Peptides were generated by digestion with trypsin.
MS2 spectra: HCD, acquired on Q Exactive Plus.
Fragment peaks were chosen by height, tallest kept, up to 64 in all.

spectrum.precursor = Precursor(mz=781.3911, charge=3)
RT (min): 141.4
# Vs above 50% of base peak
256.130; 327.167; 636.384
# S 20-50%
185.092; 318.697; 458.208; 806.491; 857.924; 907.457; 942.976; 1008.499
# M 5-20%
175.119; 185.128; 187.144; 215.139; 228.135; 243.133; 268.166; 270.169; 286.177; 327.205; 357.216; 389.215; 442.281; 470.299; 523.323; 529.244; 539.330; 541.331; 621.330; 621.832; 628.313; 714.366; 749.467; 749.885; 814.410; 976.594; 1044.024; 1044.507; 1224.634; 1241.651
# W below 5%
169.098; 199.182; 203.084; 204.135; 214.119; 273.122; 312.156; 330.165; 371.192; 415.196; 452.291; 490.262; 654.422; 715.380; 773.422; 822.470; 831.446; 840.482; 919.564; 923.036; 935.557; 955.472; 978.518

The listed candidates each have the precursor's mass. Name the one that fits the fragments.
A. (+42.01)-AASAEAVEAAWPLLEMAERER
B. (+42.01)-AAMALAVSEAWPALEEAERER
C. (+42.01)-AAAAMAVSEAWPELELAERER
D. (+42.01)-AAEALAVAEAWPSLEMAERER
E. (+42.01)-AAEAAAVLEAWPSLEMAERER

Result: C, (+42.01)-AAAAMAVSEAWPELELAERER. Matched ions (b and y): 3 for A, 2 for B, 18 for C, 2 for D and 2 for E.

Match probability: 0.99
Assigned peaks:
175.119,y1
185.092,b2
185.128,internal-LA
203.084,internal-AM
214.119,internal-AAA
215.139,internal-EL-CO
228.135,a3
243.133,internal-EL
256.130,b3
327.167,b4
415.196,internal-ERE
458.208,b5
529.244,b6
621.330,y10++
621.832,y10++ iso1
628.313,b7
714.366,y11++
749.885,y12++
773.422,y6
814.410,y13++
857.924,y14++
907.457,y15++
942.976,y16++
1008.499,y17++
1044.024,y18++
1224.634,y10-NH3
1241.651,y10